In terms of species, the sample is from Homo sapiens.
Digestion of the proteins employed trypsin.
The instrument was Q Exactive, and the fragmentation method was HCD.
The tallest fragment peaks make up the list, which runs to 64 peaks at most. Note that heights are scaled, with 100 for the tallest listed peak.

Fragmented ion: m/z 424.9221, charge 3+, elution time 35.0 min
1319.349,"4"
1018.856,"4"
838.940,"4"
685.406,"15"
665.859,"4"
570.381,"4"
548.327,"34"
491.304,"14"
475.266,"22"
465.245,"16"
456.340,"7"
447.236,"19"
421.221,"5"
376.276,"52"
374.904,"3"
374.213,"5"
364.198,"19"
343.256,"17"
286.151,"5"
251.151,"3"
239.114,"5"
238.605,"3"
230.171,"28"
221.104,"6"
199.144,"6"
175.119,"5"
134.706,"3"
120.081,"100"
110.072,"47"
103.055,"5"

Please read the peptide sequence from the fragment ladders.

For precursor m/z 424.9221 and charge 3+: neutral mass 1271.744 Da.

From a start of water plus a proton (19.018), the y ions read from the C-terminal end:
y1 175.119: +156.101 = R
y3 374.213: +199.094 = perhaps A + Q (order unknown)
y4 475.266: +101.053 = T
Taking the last y ion from MH+ leaves 797.49 = an unassigned stretch

From a start of one proton (1.007), the b ions read from the N-terminal end:
b1 343.256: +342.249 = L/I with the terminal +229.16
b2 456.340: +113.084 = L/I
b3 570.381: +114.041 = N
b4 685.406: +115.025 = D

Given the precursor mass, the b ion at 685.406 and the y ion at 475.266 break bonds that are 113.09 apart: L/I

Result: [TMT6plex]-LLNDLT(199.094 Da)R, incomplete where a mass is shown. Leu and Ile weigh the same, so both are written L.

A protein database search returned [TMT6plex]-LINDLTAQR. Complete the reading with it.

199.094 = AQ (calculated 199.096)
Calculated mass 1271.740 Da; observed 1271.744 Da.

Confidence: very strong, 99%
What each peak is: [(175.12, "y1"), (230.17, "tag ion"), (286.15, "y2-17"), (343.26, "b1"), (374.21, "y3"), (456.34, "b2"), (475.27, "y4"), (570.38, "b3"), (685.41, "b4")]